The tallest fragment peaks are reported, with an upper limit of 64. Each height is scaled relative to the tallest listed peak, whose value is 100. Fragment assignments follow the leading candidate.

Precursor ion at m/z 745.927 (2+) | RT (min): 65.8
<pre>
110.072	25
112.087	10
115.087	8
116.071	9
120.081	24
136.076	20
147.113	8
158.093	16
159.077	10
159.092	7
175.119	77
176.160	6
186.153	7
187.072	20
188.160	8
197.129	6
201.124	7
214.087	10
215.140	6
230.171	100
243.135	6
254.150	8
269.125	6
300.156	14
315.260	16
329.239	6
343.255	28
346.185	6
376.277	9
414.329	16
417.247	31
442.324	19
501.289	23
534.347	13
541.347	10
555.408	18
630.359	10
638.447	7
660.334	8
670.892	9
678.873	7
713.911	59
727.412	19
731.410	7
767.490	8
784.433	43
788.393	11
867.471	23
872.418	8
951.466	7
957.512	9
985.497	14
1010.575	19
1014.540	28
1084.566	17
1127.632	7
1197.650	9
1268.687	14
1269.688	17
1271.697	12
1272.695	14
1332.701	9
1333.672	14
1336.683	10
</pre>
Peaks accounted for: 376.28: y1, 534.35: y3, 329.24: b1, 501.29: b3, 957.51: b7, 230.17: whole tag
Best match: [+229.1629]-VGDVLEDASK[+229.1629] (prob. 0.90)
Modified residues: a TMT 6/10/11-plex tag on the N-terminus and a TMT 6/10/11-plex tag on K10; Elemental formula: C59[13C]8H113N13[15N]2O22; Calculated mass: 1489.8394 Da; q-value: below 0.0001; Observed mass: 1489.839 Da; Residues the ladder does not order: G2-D3, V4-D7, A8-S9

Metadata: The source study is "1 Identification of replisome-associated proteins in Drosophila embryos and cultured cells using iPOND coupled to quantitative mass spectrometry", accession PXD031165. Taxonomy: Drosophila melanogaster. Experimental condition: extract: iPOND streptavidin pull-down of EdU-labelled nascent chromatin; multiplexed conditions: EdU pulse and thymidine chase replicates. Digested with trypsin. The technique used to fragment the peptides was HCD.